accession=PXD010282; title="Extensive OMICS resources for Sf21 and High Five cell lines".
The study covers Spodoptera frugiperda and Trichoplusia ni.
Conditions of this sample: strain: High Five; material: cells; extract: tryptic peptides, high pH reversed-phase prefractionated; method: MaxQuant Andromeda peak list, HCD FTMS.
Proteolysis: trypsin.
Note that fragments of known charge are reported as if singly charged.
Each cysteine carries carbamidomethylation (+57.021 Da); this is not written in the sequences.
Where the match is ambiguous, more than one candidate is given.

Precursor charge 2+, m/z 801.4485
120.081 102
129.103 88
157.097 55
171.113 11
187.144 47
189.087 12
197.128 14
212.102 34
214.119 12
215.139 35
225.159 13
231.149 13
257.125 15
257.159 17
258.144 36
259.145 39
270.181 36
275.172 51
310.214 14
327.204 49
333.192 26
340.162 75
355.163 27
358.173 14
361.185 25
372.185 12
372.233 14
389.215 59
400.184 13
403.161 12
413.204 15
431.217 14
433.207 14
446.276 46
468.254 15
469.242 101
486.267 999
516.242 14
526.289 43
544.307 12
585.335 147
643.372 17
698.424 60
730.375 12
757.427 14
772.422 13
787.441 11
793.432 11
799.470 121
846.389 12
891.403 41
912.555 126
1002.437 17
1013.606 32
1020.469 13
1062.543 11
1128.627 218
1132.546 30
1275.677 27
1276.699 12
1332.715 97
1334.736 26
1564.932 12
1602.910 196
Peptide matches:
1. GVLGFN(deam)TLTLVPNQK (prob. 0.99)
Theoretical neutral mass: 1600.8825 Da
Precursor mass error: -0.0 ppm
Intensity explained: 76%
Bond coverage: 12 of 14
Protein match: Xaa-Pro aminopeptidase ApepP isoform X1 (LOC113508972, A0A7E5X445)
Organism: Trichoplusia ni
Neutral mass: 1600.882 Da
Matched peaks: 120.081 is imm(F), 129.103 is a2, 157.097 is b2, 171.113 is internal LG, 187.144 is internal TL-CO, 197.128 is internal VP, 212.102 is internal PN, 215.139 is internal TL, 257.159 is y2-H2O, 258.144 is y2-NH3, 270.181 is b3, 275.172 is y2, 310.214 is internal LVP, 327.204 is b4, 340.162 is internal PNQ, 372.185 is y3-NH3, 389.215 is y3, 431.217 is internal N(deam)TLT, 433.207 is internal LGFN(deam), 468.254 is y4-H2O, 469.242 is y4-NH3, 486.267 is y4, 585.335 is y5, 698.424 is y6, 799.470 is y7, 912.555 is y8, 1013.606 is y9, 1128.627 is y10, 1332.715 is y12